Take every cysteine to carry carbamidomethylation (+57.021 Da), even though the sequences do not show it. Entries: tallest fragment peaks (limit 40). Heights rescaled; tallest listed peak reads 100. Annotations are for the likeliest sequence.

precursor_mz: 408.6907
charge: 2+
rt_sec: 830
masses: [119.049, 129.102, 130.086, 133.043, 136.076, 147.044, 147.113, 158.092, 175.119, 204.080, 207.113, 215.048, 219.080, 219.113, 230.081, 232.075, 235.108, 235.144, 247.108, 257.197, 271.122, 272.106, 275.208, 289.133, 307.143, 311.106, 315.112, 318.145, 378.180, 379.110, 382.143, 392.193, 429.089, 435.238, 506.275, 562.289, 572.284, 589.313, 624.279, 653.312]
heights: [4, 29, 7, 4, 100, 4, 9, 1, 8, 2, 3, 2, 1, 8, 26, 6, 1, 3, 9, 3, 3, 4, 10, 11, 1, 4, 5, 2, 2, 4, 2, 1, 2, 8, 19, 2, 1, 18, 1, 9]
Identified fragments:
147.11 → y1 +K
275.21 → y2 +K
435.24 → y3 +C
506.28 → y4 +A
653.31 → y5 +M(ox)
311.11 → b2 +YM(ox)
382.14 → b3 +A
129.10 → y1-H2O
130.09 → y1-NH3
257.20 → y2-H2O
589.31 → y5-CH4SO
247.11 → b2-CH4SO
318.15 → b3-CH4SO
204.08 → int AC-CO
219.08 → int M(ox)A
232.08 → int AC
289.13 → int CK
379.11 → int M(ox)AC
133.04 → C(cam) immonium
136.08 → Y immonium
Proposed peptide: YM(ox)ACKK - 0.99
Modified residues: oxidation on M2 | Formula: C34H57N9O10S2 | Error: -0.2 ppm | Cleavages seen: 5 of 5 | Protein match: Superoxide dismutase [Mn], mitochondrial (SOD2, P04179) | Position in protein: 217-222 | Stretches of unproven order: none

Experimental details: Taxon: Homo sapiens. Sample details: clinical group: histologically normal; time: adult; material: platelets; extract: SDS-PAGE gel protein fractionation; method: gel fractionation, LTQ Orbitrap Velos; fraction: 13. The peptides result from digestion with trypsin. Ions fragmented via HCD.